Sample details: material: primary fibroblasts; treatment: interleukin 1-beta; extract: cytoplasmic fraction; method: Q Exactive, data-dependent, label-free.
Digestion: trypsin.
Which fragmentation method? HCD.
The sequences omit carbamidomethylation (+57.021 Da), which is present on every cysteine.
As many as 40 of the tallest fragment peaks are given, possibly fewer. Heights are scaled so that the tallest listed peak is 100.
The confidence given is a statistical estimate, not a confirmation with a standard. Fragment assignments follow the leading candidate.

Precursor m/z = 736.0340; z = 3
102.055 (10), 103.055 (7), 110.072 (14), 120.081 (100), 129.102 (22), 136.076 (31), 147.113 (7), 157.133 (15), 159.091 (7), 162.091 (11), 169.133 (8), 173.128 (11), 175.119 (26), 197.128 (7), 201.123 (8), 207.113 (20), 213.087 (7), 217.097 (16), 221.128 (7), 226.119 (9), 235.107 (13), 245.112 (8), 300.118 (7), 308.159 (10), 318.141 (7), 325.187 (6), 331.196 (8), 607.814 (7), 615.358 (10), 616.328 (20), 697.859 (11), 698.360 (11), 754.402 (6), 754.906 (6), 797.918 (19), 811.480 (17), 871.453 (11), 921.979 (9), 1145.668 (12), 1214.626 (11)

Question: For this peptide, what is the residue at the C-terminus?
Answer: R = arginine.

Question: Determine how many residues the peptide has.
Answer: The peptide has 17 residues.

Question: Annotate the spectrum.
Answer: 102.055 [imm(E)] | 110.072 [imm(H)] | 120.081 [imm(F)] | 136.076 [imm(Y)] | 173.128 [internal SL-CO] | 175.119 [y1] | 201.123 [internal SL] | 207.113 [a2] | 217.097 [b2-H2O] | 226.119 [internal PQ] | 235.107 [b2] | 607.814 [y9-NH3^2] | 616.328 [y9^2] | 697.859 [y10^2] | 698.360 [y10^2 iso1] | 754.402 [y11^2] | 754.906 [y11^2 iso1] | 797.918 [y12^2] | 871.453 [y13^2] | 921.979 [y14^2] | 1214.626 [y9-NH3]

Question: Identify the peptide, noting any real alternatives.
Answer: {"FSETFSLYPQFMFHLRR": 0.99}

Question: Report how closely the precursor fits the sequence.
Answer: Compared with the calculated m/z (736.0349), the error amounts to -1.3 ppm.

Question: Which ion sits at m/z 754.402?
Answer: What appears at m/z 754.402 is y11^2, namely the last 11 residues (LYPQFMFHLRR), charge 2+.

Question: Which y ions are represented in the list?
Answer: y1, y9, y10, y11, y12, y13 and y14.